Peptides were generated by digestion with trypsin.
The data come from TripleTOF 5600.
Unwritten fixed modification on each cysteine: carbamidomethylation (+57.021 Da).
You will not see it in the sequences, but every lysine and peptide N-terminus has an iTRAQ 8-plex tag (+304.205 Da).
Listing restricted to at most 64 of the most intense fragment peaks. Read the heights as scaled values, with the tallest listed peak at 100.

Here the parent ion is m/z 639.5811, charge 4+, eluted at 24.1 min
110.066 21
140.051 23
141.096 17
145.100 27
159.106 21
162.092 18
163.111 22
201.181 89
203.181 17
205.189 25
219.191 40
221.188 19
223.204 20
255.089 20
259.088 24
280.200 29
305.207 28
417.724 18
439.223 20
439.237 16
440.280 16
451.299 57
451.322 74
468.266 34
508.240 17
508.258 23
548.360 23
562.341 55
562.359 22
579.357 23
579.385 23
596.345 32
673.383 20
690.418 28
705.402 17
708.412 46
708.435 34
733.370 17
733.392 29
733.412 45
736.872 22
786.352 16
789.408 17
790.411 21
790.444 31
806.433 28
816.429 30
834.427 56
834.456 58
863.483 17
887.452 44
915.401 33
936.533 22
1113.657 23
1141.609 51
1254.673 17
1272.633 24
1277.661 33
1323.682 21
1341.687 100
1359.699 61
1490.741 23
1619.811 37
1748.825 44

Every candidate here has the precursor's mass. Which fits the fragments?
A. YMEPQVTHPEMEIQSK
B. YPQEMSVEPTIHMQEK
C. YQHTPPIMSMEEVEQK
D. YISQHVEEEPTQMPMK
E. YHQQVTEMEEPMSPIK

C: YQHTPPIMSMEEVEQK.

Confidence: very strong
Annotation:
417.724 b4++
439.237 PPIM internal
440.280 a1+
451.322 y1+
562.359 y2-NH3+
579.385 y2+
596.345 b2+
690.418 y3-H2O+
705.402 a3+
708.412 y3+
733.392 b3+
736.872 b10-H2O++
816.429 b4-H2O+
834.427 b4+
936.533 y5+
1141.609 b7+
1254.673 b8-H2O+
1341.687 b9-H2O+
1359.699 b9+
1490.741 b10+
1619.811 b11+
1748.825 b12+